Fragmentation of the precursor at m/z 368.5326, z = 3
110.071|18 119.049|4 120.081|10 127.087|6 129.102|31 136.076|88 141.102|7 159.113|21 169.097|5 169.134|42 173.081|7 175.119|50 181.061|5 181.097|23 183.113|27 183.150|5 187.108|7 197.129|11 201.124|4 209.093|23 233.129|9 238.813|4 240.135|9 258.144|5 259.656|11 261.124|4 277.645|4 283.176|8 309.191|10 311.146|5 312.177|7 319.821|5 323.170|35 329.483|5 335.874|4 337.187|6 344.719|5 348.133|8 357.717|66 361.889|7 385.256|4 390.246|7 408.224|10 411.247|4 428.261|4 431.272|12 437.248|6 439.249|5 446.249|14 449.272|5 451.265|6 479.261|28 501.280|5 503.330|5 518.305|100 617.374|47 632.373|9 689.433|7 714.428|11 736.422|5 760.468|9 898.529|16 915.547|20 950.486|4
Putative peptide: EPYPVSGAKR (very high, 99%)
Modified residues: none
Calculated mass: 1102.5771 Da
Precursor error: -1.0 ppm
Explained intensity: 59%
Backbone bonds with an ion: 6 of 9
Source protein: RNA demethylase ALKBH5 (ALKBH5, Q6P6C2)
Residues: 49-58
Organism: Homo sapiens
Measured neutral mass: 1102.576 Da
Stretches of unproven order: E1-P2, G7-K9
Marked peaks:
Imm-Y: 136.076
int(VS-CO): 159.113
int(VS-H2O): 169.097
int(PV-CO): 169.134
y1: 175.119
int(VS): 187.108
int(PV): 197.129
b2-H2O: 209.093
int(PY-CO): 233.129
y7³⁺: 238.813
y5²⁺: 259.656
int(PY): 261.124
y6²⁺: 309.191
y7²⁺: 357.717
y4: 431.272
y8²⁺: 439.249
y9-NH3²⁺: 479.261
y5-NH3: 501.280
y5: 518.305
y6: 617.374
y7: 714.428

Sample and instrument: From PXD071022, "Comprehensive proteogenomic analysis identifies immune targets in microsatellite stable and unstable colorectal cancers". The sample analysed here came from Homo sapiens. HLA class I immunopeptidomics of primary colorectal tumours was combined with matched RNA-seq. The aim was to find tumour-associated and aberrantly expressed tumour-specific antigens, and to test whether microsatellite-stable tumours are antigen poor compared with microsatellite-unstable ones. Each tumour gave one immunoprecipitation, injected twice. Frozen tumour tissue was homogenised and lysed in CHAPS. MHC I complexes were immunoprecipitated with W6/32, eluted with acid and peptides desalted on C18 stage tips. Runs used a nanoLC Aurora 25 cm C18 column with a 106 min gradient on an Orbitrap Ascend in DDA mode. Recorded for this sample: material: primary tumor tissue (colon); clinical group: colorectal adenocarcinoma; extract: HLA class I peptides (W6/32 immunoprecipitation). No digest: the peptides were measured without adding a protease. The mass spectrometer was Orbitrap Ascend.